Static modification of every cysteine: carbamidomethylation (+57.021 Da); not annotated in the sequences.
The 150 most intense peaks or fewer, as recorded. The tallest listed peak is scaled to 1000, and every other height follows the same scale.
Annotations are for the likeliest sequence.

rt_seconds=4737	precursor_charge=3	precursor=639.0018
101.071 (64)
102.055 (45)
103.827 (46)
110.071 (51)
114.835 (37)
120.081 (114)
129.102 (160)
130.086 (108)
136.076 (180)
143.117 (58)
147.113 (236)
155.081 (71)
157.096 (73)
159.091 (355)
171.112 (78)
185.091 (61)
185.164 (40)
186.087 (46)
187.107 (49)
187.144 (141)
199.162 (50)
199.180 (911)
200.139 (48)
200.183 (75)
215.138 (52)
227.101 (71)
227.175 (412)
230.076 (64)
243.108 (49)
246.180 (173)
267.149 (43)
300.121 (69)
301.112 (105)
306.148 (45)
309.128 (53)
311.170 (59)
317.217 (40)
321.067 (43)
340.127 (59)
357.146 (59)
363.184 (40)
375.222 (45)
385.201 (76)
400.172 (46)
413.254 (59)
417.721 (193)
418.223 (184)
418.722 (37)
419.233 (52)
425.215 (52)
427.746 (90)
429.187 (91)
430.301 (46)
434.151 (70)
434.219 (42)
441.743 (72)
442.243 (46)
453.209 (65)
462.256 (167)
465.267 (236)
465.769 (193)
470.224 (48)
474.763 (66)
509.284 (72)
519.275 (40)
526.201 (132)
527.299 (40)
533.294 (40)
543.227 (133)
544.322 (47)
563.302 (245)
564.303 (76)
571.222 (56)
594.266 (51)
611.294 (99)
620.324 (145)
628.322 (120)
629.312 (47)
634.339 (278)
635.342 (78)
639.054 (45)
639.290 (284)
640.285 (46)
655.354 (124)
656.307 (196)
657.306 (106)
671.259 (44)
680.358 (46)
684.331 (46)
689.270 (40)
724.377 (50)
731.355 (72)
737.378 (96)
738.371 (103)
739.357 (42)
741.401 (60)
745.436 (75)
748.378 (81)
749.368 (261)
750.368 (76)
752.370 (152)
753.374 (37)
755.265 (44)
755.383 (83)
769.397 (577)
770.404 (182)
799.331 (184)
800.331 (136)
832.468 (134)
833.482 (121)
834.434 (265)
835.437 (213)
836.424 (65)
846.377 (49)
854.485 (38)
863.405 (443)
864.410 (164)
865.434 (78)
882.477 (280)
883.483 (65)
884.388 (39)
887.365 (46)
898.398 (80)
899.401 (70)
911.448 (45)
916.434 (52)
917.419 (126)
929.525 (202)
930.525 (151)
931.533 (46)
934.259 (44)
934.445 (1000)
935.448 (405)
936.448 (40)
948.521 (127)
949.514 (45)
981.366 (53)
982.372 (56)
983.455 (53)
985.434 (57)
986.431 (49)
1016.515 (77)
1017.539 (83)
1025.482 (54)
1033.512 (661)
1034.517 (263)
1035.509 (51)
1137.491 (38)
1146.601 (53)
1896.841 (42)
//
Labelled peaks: y1 +K at 147.113, y2 +V at 246.180, y3 +E at 375.222, y4 +S at 462.256, y5 +T at 563.302, y6 +A at 634.339, y7 +D at 749.368, y8 +N at 863.405, y9 +A at 934.445, y10 +V at 1033.512, y11 +I at 1146.601, b2 +II at 227.175, b3 +W at 413.254, b5 +GG at 527.299, b6 +Q at 655.354, b7 +N at 769.397, b8 +I at 882.477, y1-H2O at 129.102, y1-NH3 at 130.086, y7-H2O at 731.355, y8-NH3 at 846.377, y9-H2O at 916.434, y9-NH3 at 917.419, b5-H2O at 509.284, b7-NH3 at 752.370, a2 at 199.180, a7 at 741.401, a8 at 854.485, VA-CO internal at 143.117, VA internal at 171.112, GQ internal at 186.087, ND internal at 230.076, QN internal at 243.108, AND internal at 301.112, WGGQ internal at 429.187, imm Q at 101.071, imm E at 102.055, imm W at 159.091, a2 isotope at 200.183, y5 isotope at 564.303, y6 isotope at 635.342, y7 isotope at 750.368, b7-NH3 isotope at 753.374, b7 isotope at 770.404, y8 isotope at 864.410, b8 isotope at 883.483, y9 isotope at 935.448, y9 2nd isotope at 936.448, y10 isotope at 1034.517
Assignment: IIWGGQNIVANDATSEVK
Posterior probability: 99%
Mods: none; Precursor error: -0.6 ppm; Cleavages seen: 15 of 17; Protein match: Xyloglucan endotransglucosylase/hydrolase (AXG93_700s1030, A0A176WQ26); Position in protein: 29-46

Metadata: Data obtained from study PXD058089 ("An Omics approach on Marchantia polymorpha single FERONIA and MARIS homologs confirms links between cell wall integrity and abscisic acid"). Biological source: Marchantia polymorpha. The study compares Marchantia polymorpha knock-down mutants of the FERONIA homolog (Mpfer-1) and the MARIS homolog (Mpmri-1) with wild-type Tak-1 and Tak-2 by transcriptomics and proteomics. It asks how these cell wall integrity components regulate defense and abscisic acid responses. The sample: run type: fraction series; material: thallus with rhizoids; pooled conditions: Tak-1, Tak-2, Mpfer-1, Mpmri-1; extract: strong cation exchange fractionation; fraction: SCX fraction 6. The enzyme used for digestion was trypsin. Instrument used: Q Exactive Plus. Fragmentation used: HCD.